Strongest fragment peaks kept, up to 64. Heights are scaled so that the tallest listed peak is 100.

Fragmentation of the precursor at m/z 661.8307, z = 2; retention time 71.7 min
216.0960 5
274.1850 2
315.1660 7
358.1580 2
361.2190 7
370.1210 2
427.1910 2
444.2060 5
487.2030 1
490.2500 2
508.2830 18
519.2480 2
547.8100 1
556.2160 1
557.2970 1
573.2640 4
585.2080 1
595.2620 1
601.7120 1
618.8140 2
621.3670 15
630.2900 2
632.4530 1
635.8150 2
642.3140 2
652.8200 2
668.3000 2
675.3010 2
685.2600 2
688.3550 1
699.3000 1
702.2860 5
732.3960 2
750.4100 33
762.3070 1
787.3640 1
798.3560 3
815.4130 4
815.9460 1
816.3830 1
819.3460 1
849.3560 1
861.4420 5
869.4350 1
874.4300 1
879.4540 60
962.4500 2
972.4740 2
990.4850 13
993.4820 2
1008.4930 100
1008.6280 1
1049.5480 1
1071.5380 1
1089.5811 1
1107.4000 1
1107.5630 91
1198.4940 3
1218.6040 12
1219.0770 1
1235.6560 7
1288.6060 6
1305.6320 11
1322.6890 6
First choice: SQVEEELFSVR
Certainty: high
Mods: none
Theoretical neutral mass: 1321.6514 Da
Error: -3.4 ppm
Matched intensity: 81%
Backbone bonds with an ion: 8 of 10
Species: Homo sapiens
Measured neutral mass: 1321.647 Da
What each peak is: 1008.49 -> y8, 1107.56 -> y9, 879.45 -> y7, 750.41 -> y6, 508.28 -> y4, 621.37 -> y5, 990.49 -> y8-H2O, 1218.60 -> y10-NH3, 361.22 -> y3, 315.17 -> b3, 861.44 -> y7-H2O, 702.29 -> b6, 216.10 -> b2, 444.21 -> b4, 798.36 -> b7-NH3, 962.45 -> b8, 685.26 -> b6-NH3, 652.82 -> prec-H2O++, 358.16 -> int VEE, 274.19 -> y2, 732.40 -> y6-H2O, 556.22 -> b5-NH3, 487.20 -> int VEEE

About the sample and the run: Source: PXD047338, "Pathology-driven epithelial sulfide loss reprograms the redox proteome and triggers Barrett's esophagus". Sample: Homo sapiens. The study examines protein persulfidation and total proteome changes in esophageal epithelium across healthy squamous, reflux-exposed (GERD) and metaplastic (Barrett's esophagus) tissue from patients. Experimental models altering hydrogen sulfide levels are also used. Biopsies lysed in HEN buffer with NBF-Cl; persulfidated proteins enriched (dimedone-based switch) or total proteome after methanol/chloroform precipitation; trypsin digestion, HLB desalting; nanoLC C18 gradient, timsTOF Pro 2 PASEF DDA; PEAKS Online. Experimental condition: material: esophageal biopsy. Enzyme used for proteolysis: trypsin. Measured on timsTOF Pro 2.